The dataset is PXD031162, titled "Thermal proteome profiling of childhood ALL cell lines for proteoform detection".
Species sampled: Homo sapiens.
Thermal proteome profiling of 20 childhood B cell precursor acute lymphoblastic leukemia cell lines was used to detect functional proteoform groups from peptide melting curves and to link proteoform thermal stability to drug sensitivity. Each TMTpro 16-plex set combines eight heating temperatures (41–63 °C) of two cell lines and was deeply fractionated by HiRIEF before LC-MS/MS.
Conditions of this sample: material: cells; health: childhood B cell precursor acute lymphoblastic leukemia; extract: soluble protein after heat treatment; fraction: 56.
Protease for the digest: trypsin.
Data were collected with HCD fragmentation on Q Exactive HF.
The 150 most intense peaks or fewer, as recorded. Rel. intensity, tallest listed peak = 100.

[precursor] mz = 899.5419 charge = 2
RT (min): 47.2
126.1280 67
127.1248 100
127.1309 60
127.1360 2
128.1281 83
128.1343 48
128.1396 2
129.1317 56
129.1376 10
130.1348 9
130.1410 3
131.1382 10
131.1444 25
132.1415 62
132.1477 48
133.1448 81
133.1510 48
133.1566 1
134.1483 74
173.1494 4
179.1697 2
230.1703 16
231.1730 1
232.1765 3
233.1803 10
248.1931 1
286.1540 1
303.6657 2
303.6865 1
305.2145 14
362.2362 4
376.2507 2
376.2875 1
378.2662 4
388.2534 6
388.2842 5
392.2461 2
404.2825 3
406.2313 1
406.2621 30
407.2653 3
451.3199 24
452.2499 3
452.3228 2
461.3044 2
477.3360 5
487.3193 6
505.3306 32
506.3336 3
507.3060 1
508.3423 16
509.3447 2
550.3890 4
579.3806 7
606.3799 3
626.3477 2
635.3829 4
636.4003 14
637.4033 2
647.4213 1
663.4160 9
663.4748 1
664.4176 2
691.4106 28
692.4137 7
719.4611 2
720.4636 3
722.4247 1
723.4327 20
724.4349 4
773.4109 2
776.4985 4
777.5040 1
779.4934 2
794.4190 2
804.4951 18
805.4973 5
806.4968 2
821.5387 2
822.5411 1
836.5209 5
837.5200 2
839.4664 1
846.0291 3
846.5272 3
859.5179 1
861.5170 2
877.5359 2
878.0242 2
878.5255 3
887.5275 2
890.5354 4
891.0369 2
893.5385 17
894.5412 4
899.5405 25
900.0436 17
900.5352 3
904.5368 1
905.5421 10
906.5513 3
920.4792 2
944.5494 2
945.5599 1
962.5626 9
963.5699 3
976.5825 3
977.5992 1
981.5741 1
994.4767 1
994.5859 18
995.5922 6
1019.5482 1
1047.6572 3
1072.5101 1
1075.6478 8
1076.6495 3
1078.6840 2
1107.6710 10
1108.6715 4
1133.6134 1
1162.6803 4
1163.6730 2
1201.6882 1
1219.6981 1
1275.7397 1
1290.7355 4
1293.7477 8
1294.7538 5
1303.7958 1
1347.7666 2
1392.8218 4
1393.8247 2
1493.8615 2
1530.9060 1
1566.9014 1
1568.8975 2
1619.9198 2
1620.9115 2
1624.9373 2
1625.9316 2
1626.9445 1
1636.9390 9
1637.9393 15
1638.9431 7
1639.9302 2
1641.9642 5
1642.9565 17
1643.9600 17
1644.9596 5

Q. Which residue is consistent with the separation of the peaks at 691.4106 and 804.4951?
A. That is a gap of 113.0845, so it matches leucine or isoleucine (L/I) (residue mass 113.0841).

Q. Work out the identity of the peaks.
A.
* 451.3199 = y1
* 508.3423 = y2
* 579.3806 = y3
* 636.4003 = y4
* 723.4327 = y5
* 836.5209 = y6
* 893.5385 = y7
* 994.5859 = y8
* 1107.6710 = y9
* 1293.7477 = y10
* 1392.8218 = y11
* 406.2621 = b1
* 505.3306 = b2
* 691.4106 = b3
* 804.4951 = b4
* 905.5421 = b5
* 962.5626 = b6
* 1075.6478 = b7
* 1162.6803 = b8
* 1219.6981 = b9
* 1290.7355 = b10
* 1347.7666 = b11
* 976.5825 = y8-H2O
* 1275.7397 = y10-H2O
* 487.3193 = b2-H2O
* 887.5275 = b5-H2O
* 944.5494 = b6-H2O
* 1201.6882 = b9-H2O
* 378.2662 = a1
* 477.3360 = a2
* 663.4160 = a3
* 776.4985 = a4
* 1047.6572 = a7
* 890.5354 = p-H2O++
* 899.5405 = p++
* 286.1540 = VW internal
* 305.2145 = cleaved tag
* 126.1280 = reporter
* 127.1248 = reporter
* 127.1309 = reporter
* 127.1360 = reporter
* 128.1281 = reporter
* 128.1343 = reporter
* 128.1396 = reporter
* 129.1317 = reporter
* 129.1376 = reporter
* 130.1348 = reporter
* 130.1410 = reporter
* 131.1382 = reporter
* 131.1444 = reporter
* 132.1415 = reporter
* 132.1477 = reporter
* 133.1448 = reporter
* 133.1510 = reporter
* 133.1566 = reporter
* 134.1483 = reporter
* 407.2653 = b1 iso1
* 452.3228 = y1 iso1
* 506.3336 = b2 iso1
* 509.3447 = y2 iso1
* 637.4033 = y4 iso1
* 664.4176 = a3 iso1
* 692.4137 = b3 iso1
* 724.4349 = y5 iso1
* 777.5040 = a4 iso1
* 805.4973 = b4 iso1
* 806.4968 = b4 iso2
* 837.5200 = y6 iso1
* 891.0369 = p-H2O++ iso1
* 894.5412 = y7 iso1
* 900.0436 = p++ iso1
* 906.5513 = b5 iso1
* 945.5599 = b6-H2O iso1
* 963.5699 = b6 iso1
* 995.5922 = y8 iso1
* 1076.6495 = b7 iso1
* 1108.6715 = y9 iso1
* 1294.7538 = y10 iso1
* 1393.8247 = y11 iso1

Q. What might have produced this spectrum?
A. (+304.21)-TVWLTGLSGAGK(+304.21) (high)

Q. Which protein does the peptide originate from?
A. Bifunctional 3'-phosphoadenosine 5'-phosphosulfate synthase 1 (PAPSS1, O43252), residues 54 to 65; it is shared, with other genes numbering 1.

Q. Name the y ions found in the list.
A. y1, y2, y3, y4, y5, y6, y7, y8, y9, y10 and y11.